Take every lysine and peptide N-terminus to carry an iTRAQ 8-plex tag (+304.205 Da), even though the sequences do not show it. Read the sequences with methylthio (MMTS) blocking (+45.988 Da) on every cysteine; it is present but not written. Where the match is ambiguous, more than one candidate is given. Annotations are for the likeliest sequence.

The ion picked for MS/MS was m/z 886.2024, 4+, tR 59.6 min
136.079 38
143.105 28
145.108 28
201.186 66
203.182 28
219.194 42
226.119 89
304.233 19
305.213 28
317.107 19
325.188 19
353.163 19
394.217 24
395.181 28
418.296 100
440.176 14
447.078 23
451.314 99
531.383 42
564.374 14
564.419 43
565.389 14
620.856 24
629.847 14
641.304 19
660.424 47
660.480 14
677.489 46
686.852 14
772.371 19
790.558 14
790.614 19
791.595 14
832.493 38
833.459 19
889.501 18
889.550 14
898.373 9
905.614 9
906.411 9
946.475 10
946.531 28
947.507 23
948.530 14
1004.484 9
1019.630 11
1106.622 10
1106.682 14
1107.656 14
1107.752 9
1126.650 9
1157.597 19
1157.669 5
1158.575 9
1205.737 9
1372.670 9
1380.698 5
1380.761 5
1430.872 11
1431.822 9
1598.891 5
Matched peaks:
418.296	b1
451.314	y1
660.424	b3
677.489	y3
531.383	b2
946.531	b7
305.213	intact tag
947.507	y14-NH3^2
1157.597	b9
325.188	int(PQV)
889.501	b6
790.558	y4
1106.682	y7
1430.872	y10
1019.630	y6
905.614	y5
1205.737	y8
Match: LLEGDGGPNTGGMGAYCPAPQVSNDLLLK 99%
Modified residues: only the fixed ones
Formula: C139[13C]14H249N39[15N]2O48S3
Monoisotopic mass: 3540.7876 Da
Matched intensity: 38%
Bond coverage: 14 of 28
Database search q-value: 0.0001
Protein: Trifunctional purine biosynthetic protein adenosine-3 (GART, P22102)
Position in protein: 221-249
Species: Homo sapiens
Residues whose order the peaks leave open: G4-G6, P8-N9, T10-A19, P20-Q21

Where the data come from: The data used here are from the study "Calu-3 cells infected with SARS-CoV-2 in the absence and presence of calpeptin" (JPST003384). The sample was taken from Homo sapiens. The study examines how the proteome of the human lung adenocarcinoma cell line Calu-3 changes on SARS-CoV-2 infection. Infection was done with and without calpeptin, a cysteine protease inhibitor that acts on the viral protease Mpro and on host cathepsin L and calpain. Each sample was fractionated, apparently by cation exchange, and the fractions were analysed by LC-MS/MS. Sample details: strain: Calu-3; material: cells. The sample was digested using trypsin. The instrument used was TripleTOF 5600.